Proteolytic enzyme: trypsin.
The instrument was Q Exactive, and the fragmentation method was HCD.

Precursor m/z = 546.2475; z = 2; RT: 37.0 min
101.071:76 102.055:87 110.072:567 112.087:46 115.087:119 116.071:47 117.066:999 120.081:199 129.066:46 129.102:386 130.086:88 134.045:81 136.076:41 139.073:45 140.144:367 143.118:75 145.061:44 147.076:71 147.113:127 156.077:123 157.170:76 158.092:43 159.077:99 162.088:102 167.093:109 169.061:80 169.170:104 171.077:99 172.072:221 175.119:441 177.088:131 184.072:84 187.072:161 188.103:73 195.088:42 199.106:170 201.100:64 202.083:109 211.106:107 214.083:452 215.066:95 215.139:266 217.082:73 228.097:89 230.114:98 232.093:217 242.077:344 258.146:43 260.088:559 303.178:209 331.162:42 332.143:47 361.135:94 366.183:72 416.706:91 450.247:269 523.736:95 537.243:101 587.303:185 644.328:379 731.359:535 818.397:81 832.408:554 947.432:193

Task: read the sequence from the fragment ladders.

The precursor ion at m/z 546.2475 carries charge 2+, so its neutral mass is 1090.480 Da.

Series: y; read from: C-terminus; start: water plus a proton (19.018):
y1 175.119: +156.101 = R
y2 303.178: +128.059 = Q
y3 450.247: +147.069 = F
y4 587.303: +137.056 = H
y5 644.328: +57.025 = G
y6 731.359: +87.031 = S
y7 832.408: +101.049 = T
y8 947.432: +115.024 = D
End of the y ladder to MH+: 144.06 = S with the terminal +57.02

The b ladder begins at 1.007 (a proton) and is read from the N-terminus:
b1 145.061: +144.054 = S with the terminal +57.02
b2 260.088: +115.027 = D
b3 361.135: +101.047 = T

The assignment is (+57.02)-SDTSGHFQR, and calculation gives its mass as 1090.479 Da.

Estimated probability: 85%
Identified fragments: 101.071 -> imm Q | 110.072 -> imm H | 112.087 -> imm R-NH3 | 117.066 -> a1 | 120.081 -> imm F | 145.061 -> b1 | 158.092 -> y1-NH3 | 167.093 -> int. GH-CO | 175.119 -> y1 | 195.088 -> int. GH | 217.082 -> int. DT | 232.093 -> a2 | 242.077 -> b2-H2O | 260.088 -> b2 | 303.178 -> y2 | 361.135 -> b3 | 366.183 -> y6 2+ | 416.706 -> y7 2+ | 450.247 -> y3 | 537.243 -> precursor-H2O 2+ | 587.303 -> y4 | 644.328 -> y5 | 731.359 -> y6 | 832.408 -> y7 | 947.432 -> y8